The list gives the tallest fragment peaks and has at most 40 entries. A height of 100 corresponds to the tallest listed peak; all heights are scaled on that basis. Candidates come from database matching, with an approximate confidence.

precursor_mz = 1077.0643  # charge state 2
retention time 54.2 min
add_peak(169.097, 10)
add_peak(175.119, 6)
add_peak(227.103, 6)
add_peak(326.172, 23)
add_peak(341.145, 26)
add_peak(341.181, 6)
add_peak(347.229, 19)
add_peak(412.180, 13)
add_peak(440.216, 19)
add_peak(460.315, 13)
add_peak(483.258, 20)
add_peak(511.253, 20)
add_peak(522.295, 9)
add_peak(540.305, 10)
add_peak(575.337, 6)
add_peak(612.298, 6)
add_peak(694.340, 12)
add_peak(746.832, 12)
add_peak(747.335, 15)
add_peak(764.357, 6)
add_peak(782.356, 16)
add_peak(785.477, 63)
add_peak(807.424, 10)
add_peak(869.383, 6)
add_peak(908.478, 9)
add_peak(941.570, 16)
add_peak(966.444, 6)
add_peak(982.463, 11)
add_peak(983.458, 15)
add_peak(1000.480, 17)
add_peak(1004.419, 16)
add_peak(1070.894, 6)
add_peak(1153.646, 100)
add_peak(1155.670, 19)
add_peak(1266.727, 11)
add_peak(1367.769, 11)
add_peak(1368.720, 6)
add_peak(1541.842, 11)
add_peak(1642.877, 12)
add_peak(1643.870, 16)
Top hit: APENVTC(pam)TIPDGVPIDITVK (very likely)
Molecular formula: C94H157N23O32S | Share of listed intensity explained: 76% | Cleavages seen: 12 of 19 | Species: Homo sapiens | Observed mass: 2152.114 Da | Residues the ladder does not order: A1-P2, E3-N4, P10-D11, G12-V13, P14-I15, T18-K20
Annotation: 169.097 is b2 | 227.103 is PE internal | 326.172 is IPD internal | 341.145 is PEN internal | 347.229 is y3 | 412.180 is b4 | 440.216 is PENV internal | 460.315 is y4 | 483.258 is a5 | 511.253 is b5 | 540.305 is PIDIT internal | 575.337 is y5 | 612.298 is b6 | 785.477 is y7 | 869.383 is b8-H2O | 941.570 is y9 | 982.463 is b9-H2O | 983.458 is b9-NH3 | 1000.480 is b9 | 1153.646 is y11 | 1266.727 is y12 | 1367.769 is y13 | 1541.842 is y14 | 1642.877 is y15 | 1643.870 is y15 isotope

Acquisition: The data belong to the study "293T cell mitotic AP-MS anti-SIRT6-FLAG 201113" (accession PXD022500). Taxon: Homo sapiens. Sample details: strain: HEK293T; material: cells; treatment: paclitaxel (mitotic arrest); time: mitosis; medium: DMEM with 10% fetal bovine serum; extract: anti-FLAG immunoprecipitation, in-gel digest. Protein cleavage by trypsin. MS instrument: Q Exactive HF | fragmentation: HCD.